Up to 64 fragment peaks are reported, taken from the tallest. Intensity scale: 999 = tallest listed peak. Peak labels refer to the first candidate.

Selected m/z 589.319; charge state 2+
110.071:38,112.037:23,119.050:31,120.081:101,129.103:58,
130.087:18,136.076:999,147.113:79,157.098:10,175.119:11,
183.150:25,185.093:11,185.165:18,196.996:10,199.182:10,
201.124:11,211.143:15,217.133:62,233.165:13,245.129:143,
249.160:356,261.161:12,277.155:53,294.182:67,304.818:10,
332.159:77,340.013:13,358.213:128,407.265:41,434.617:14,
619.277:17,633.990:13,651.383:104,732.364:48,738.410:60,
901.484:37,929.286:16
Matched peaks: y(1)+ 147.113, y(2)+ 294.182, y(3)+ 407.265, y(5)+ 651.383, y(7)+ 901.484, b(2)+ 277.155, y(1)-H2O+ 129.103, y(1)-NH3+ 130.087, a(2)+ 249.160, internal SP-CO 157.098, internal SP 185.093, internal PF-CO 217.133, internal FL-CO 233.165, internal PF 245.129, internal FL 261.161, internal SPF 332.159, internal PFL 358.213, imm. F 120.081, imm. Y 136.076
Peptide call: YLYSPFLFK - 0.99
Bonds covered: 5 of 8 | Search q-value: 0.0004 | Protein match: Single-stranded-DNA-specific exonuclease RecJ (recJ, S5ZNS4) | Protein positions: 51-59 | Neutral mass: 1176.623 Da

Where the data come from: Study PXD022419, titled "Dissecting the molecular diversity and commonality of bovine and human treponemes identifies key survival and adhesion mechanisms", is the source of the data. Recorded for this sample: organism: Treponema pedis; material: cell pellet. The protease here was trypsin. The measurements were made on Q Exactive.